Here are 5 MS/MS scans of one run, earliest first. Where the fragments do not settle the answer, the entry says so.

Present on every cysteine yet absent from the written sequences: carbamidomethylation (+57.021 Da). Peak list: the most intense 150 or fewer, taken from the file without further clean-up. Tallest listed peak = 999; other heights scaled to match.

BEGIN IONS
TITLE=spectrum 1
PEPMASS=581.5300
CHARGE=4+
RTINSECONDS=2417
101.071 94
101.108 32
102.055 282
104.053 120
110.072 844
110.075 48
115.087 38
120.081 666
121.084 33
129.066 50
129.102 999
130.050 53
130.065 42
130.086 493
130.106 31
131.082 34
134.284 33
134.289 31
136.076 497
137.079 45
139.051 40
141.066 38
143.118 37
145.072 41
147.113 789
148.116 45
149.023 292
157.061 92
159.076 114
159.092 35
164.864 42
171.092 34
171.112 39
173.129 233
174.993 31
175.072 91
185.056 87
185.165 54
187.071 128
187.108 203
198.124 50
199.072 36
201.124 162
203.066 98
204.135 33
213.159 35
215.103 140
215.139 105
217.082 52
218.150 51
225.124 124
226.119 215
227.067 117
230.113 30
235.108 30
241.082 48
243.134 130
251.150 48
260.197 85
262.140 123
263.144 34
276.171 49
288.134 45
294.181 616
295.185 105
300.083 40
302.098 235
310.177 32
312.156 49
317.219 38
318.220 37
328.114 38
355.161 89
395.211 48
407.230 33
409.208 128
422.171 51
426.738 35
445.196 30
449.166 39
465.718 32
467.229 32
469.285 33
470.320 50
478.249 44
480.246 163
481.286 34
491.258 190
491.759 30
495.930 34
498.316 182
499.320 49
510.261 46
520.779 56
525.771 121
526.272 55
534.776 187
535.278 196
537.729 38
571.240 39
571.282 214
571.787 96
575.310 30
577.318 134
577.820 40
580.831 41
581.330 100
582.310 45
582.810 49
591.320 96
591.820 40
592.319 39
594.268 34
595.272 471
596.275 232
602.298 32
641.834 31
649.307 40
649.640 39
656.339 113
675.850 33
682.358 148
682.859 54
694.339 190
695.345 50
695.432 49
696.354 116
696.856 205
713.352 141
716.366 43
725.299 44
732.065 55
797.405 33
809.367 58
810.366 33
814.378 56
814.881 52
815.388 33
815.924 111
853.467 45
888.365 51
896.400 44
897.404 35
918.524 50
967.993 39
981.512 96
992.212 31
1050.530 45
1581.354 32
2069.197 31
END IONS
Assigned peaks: 101.07 immonium Q, 101.11 a1, 102.06 immonium E, 120.08 immonium F, 121.08 immonium F+i, 129.10 y1-18, 130.09 y1-17, 147.11 y1, 148.12 y1+i, 276.17 y2-18, 294.18 y2, 295.19 y2+i, 302.10 int DAD, 355.16 int PQE, 409.21 y3, 426.74 b7^2, 445.20 int SLED, 449.17 int DADF, 470.32 a4, 480.25 y4, 481.29 b4-17, 491.26 b8^2, 491.76 b8^2+i, 498.32 b4, 499.32 b4+i, 525.77 b9-18^2, 526.27 b9-18^2+i, 534.78 b9^2, 535.28 b9^2+i, 571.24 int PQEES, 591.32 b10^2, 591.82 b10^2+i, 592.32 b10^2+2i, 595.27 y5, 596.28 y5+i, 694.34 y6, 695.35 y6+i, 696.35 y6+2i, 713.35 b12^2, 809.37 y7, 810.37 y7+i, 814.38 b14^2, 814.88 b14^2+i, 815.39 b14^2+2i, 896.40 y8, 897.40 y8+i, 981.51 b8, 1050.53 b9-18
Sequences that fit:
  KRNVPQEESLEDSDVDADFK selected as M+2 - 99%

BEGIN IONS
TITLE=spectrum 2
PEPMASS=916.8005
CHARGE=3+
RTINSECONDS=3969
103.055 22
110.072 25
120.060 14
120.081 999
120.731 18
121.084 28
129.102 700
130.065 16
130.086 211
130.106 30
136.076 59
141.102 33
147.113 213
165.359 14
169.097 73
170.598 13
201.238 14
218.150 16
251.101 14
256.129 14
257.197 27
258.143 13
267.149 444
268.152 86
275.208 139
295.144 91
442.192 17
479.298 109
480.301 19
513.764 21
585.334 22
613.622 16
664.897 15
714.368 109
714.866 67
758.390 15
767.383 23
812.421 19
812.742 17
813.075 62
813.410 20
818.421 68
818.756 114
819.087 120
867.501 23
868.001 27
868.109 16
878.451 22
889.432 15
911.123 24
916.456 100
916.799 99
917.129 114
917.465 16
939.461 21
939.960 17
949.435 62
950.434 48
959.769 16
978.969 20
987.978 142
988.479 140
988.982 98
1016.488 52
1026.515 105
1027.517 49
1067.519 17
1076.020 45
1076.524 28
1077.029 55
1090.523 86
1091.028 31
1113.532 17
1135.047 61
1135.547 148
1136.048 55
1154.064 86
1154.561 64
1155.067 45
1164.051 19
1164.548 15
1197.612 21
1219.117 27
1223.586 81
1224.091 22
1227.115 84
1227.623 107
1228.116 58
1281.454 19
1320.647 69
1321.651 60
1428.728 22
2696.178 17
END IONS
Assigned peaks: 110.07 immonium H, 129.10 b2^2, 130.09 y1-17, 147.11 y1, 257.20 b2, 916.46 precursor^3, 939.46 b8, 1016.49 b18^2
Sequences that fit:
  KKTHEDAEAICSLCTSLSTQQIVK selected as M+1 - 30%
  EKEPTKPLESPTSPVSNETTSSFKK - 10%

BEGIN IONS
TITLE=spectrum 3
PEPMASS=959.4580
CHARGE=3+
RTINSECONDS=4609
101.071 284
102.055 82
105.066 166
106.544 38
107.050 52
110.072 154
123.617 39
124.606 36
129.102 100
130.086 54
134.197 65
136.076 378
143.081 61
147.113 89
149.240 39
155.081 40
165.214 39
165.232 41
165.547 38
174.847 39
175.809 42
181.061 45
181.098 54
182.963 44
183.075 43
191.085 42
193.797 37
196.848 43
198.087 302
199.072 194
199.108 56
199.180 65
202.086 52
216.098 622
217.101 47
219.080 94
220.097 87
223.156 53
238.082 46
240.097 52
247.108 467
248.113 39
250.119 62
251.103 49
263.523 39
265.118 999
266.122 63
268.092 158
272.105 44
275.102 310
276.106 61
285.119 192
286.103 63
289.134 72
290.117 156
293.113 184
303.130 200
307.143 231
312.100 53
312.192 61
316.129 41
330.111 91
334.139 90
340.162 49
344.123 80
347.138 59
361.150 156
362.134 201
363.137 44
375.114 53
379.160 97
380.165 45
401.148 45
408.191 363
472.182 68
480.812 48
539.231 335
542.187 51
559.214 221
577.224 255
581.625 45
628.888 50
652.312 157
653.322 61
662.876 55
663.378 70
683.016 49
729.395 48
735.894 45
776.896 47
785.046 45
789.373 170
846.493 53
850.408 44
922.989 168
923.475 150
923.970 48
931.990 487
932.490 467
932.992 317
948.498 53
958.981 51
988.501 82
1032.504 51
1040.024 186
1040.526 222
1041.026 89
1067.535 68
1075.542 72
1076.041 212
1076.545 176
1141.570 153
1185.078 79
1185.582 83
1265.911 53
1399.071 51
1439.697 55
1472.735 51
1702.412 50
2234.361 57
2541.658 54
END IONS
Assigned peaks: 101.07 immonium Q, 102.06 a1, 110.07 immonium H, 129.10 y1-18, 130.09 y1-17, 136.08 immonium Y, 147.11 y1, 181.10 int PT-18, 191.09 int SM-28, 198.09 int SQ-18, 199.11 int PT, 216.10 int SQ, 217.10 int SQ+i, 219.08 int SM, 251.10 int YS, 265.12 a2, 266.12 a2+i, 275.10 b2-18, 276.11 b2-18+i, 285.12 int SQS-18, 289.13 y2-18, 290.12 y2-17, 293.11 b2, 303.13 int SQS, 307.14 y2, 312.19 int PTL, 347.14 int QSM, 361.15 int YSQ-18, 362.13 b3-18, 363.14 b3-18+i, 379.16 int YSQ, 380.17 int YSQ+i, 408.19 y3, 539.23 y4, 577.22 b5-18, 652.31 y5, 789.37 y6, 922.99 y15-18^2, 923.48 y15-17^2, 923.97 y15-17^2+i, 931.99 y15^2, 932.49 y15^2+i, 932.99 y15^2+2i, 1040.02 y17^2, 1040.53 y17^2+i, 1041.03 y17^2+2i, 1075.54 y18^2, 1076.04 y18^2+i, 1076.55 y18^2+2i
Sequences that fit:
  EYSQSMASEPTLLQHRVEHLMTCK selected as M+1 - 90%

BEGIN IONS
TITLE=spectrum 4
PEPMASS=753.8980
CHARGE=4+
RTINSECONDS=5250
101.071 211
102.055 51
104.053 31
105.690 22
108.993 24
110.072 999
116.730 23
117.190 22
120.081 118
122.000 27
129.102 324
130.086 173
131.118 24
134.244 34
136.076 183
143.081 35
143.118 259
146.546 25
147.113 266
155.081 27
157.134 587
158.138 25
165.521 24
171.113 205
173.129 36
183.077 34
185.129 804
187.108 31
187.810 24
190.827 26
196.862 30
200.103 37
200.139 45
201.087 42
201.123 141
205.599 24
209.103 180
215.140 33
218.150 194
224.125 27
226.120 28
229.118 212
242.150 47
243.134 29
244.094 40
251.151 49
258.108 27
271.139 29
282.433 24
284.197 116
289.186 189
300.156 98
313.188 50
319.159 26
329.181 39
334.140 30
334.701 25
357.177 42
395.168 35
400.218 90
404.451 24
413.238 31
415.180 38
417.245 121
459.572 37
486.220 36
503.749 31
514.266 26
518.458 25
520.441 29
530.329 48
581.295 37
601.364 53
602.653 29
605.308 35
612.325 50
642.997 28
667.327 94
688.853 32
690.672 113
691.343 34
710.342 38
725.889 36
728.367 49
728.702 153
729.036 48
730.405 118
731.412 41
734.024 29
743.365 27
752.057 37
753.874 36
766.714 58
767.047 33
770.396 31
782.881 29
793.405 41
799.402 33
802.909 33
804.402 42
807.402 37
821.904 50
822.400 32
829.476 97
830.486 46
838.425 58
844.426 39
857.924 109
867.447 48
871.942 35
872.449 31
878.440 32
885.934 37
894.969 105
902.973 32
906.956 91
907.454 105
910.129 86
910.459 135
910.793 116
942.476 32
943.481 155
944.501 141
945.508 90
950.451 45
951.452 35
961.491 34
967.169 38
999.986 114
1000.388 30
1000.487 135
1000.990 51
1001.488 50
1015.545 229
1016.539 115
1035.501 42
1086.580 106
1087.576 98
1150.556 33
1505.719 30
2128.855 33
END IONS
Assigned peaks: 101.07 immonium Q, 102.06 immonium E, 104.05 immonium M, 110.07 immonium H, 129.10 y1-18, 130.09 y1-17, 136.08 immonium Y, 143.08 int AA, 143.12 int AV-28, 147.11 y1, 157.13 a2, 158.14 a2+i, 171.11 int AV, 183.08 int EA-18, 185.13 b2, 200.10 int AQ, 200.14 y2-18, 201.09 int EA, 201.12 y2-17, 209.10 int HA, 215.14 int EL-28, 218.15 y2, 229.12 int VE, 242.15 int LQ, 243.13 int EL, 251.15 int LH, 258.11 int AAD, 271.14 int QAA, 284.20 b3, 289.19 y3, 300.16 int AVE, 313.19 int ALQ, 357.18 int AADV, 395.17 int HAAD, 400.22 y4-17, 413.24 b4, 415.18 int ADVE, 417.25 y4, 530.33 y5, 601.36 y6, 728.37 b19^3, 728.70 b19^3+i, 729.04 b19^3+2i, 730.41 y7, 731.41 y7+i, 804.40 b21^3, 829.48 y8, 830.49 y8+i, 838.43 b14^2, 894.97 b15^2, 910.13 y24^3, 910.46 y24^3+i, 910.79 y24^3+2i, 944.50 y9, 945.51 y9+i, 1015.55 y10, 1086.58 y11, 1087.58 y11+i
Sequences that fit:
  IAVEAQNKYERELMLHAADVEALQAAK selected as M+1 - 98%

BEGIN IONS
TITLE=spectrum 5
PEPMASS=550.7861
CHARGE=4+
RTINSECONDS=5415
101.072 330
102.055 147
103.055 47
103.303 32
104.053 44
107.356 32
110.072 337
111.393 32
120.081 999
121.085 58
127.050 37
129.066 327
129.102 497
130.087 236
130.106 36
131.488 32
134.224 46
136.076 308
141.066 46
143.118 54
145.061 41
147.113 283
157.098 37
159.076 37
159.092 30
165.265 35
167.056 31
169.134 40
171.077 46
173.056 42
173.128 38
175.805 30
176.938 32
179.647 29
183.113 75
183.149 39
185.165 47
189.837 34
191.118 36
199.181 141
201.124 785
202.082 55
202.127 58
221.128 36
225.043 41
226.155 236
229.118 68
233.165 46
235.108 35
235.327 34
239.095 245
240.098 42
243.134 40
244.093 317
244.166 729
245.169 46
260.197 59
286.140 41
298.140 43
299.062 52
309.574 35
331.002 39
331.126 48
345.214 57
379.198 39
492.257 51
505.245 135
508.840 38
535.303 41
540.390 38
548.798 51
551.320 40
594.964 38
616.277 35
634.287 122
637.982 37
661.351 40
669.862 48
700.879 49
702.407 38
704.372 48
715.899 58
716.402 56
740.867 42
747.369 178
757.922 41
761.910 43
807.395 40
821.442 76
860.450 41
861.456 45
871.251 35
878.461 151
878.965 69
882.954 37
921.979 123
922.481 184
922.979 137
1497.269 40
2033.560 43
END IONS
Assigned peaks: 101.07 a2, 102.06 immonium E, 110.07 immonium H, 120.08 immonium F, 121.09 immonium F+i, 129.07 b2, 129.10 y1-18, 130.09 y1-17, 130.11 y1-18+i, 145.06 int GD-28, 147.11 y1, 173.06 int GD, 173.13 int LS-28, 183.11 int LS-18, 201.12 int LS, 202.08 int SN, 202.13 int LS+i, 226.16 y2-18, 229.12 int DL, 243.13 int EL, 244.09 b3, 244.17 y2, 245.17 y2+i, 286.14 int GDL, 331.13 int SNE, 345.21 y3, 505.25 y4, 616.28 y5-18, 634.29 y5, 747.37 y6, 821.44 y13^2, 860.45 y7, 861.46 y7+i, 878.46 y14^2, 878.97 y14^2+i, 921.98 y15^2, 922.48 y15^2+i, 922.98 y15^2+2i
Sequences that fit:
  AGDLSNELVRHFLIECTPK selected as M+1 - 99%

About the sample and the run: Sample from Mus musculus. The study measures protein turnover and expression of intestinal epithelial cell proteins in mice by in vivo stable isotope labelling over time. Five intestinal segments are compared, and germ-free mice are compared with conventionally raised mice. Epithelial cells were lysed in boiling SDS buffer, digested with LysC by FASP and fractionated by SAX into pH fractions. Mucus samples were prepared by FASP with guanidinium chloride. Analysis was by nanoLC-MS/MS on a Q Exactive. Experimental condition: fraction: SAX fraction pH 3. The fragments were produced by HCD.